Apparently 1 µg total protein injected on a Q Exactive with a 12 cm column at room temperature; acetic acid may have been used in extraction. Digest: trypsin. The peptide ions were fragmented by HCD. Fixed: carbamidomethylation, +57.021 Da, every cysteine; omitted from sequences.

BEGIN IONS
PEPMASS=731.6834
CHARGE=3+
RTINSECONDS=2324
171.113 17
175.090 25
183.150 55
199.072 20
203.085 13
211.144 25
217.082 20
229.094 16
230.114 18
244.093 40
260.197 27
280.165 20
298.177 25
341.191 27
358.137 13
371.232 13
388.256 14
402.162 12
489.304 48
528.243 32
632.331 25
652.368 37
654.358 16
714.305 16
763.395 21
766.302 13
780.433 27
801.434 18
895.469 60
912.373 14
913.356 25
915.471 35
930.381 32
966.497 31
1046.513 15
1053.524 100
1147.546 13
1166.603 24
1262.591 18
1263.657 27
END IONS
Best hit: AVNNEGESEPLSADQYTQIK, probability 99%
Monoisotopic mass: 2192.0233 Da
Measured neutral mass: 2192.028 Da
Order taken from the database: A1-V2, N3-E5, G6-E7, S8-E9, A13-D14, I19-K20
Peaks accounted for: 171.113 b2+, 183.150 internal-PL-CO, 199.072 internal-ES-H2O, 211.144 internal-PL, 217.082 internal-ES, 229.094 internal-NN, 230.114 internal-TQ, 244.093 internal-NE, 260.197 y2+, 280.165 internal-PLS-H2O, 298.177 internal-PLS, 358.137 internal-NNE, 371.232 y3-NH3+, 388.256 y3+, 402.162 internal-SADQ, 489.304 y4+, 528.243 b5+, 632.331 y11++, 652.368 y5+, 714.305 b7+, 763.395 y6-NH3+, 780.433 y6+, 912.373 b9-H2O+, 913.356 b9-NH3+, 930.381 b9+, 966.497 y8+, 1053.524 y9+, 1166.603 y10+, 1263.657 y11+